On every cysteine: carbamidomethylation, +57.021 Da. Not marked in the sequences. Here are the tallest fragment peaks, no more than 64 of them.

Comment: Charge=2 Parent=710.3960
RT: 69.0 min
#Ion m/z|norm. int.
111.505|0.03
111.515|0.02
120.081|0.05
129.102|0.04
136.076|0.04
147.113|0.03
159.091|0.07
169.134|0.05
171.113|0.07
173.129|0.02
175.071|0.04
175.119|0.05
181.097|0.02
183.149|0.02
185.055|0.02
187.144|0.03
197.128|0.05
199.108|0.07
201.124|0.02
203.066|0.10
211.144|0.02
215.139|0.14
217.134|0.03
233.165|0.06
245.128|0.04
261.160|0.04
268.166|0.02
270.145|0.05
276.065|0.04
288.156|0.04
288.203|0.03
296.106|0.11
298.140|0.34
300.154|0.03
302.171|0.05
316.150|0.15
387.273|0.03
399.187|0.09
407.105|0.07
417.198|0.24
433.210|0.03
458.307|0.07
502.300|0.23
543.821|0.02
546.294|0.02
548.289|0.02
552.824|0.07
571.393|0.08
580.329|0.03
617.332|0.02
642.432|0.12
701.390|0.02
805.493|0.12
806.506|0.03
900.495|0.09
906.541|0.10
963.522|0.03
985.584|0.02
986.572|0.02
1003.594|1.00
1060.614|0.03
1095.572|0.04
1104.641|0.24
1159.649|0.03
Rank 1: DSITPTYALAVLR
Reliability: very strong, 99%
Molecular formula: C64H106N16O20; Bond coverage: 11 of 12; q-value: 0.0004; Protein: Glucose-6-phosphate 1-dehydrogenase (PSYICH_LOCUS4146, A0A9P0CN54); Taxon: Psylliodes chrysocephalus; Measured neutral mass: 1418.777 Da
Labelled peaks: {"175.119": "y1", "288.203": "y2", "387.273": "y3", "458.307": "y4", "571.393": "y5", "642.432": "y6", "805.493": "y7", "906.541": "y8", "1003.594": "y9", "502.300": "y9++", "1104.641": "y10", "552.824": "y10++", "203.066": "b2", "316.150": "b3", "417.198": "b4", "985.584": "y9-H2O", "986.572": "y9-NH3", "543.821": "y10-H2O++", "185.055": "b2-H2O", "298.140": "b3-H2O", "399.187": "b4-H2O", "175.071": "a2", "288.156": "a3", "701.390": "precursor-H2O++", "171.113": "int AV", "173.129": "int SI-CO", "181.097": "int TP-H2O", "187.144": "int IT-CO", "197.128": "int IT-H2O", "199.108": "int TP", "201.124": "int SI", "215.139": "int IT", "300.154": "int TPT", "302.171": "int SIT", "433.210": "int PTYA", "546.294": "int PTYAL", "617.332": "int PTYALA", "136.076": "Imm-Y"}

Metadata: The sample material stems from Psylliodes chrysocephalus. Sample conditions: material: whole body, adult females (pool of 4). Cleaved with trypsin. Instrument and fragmentation method: Q Exactive, HCD.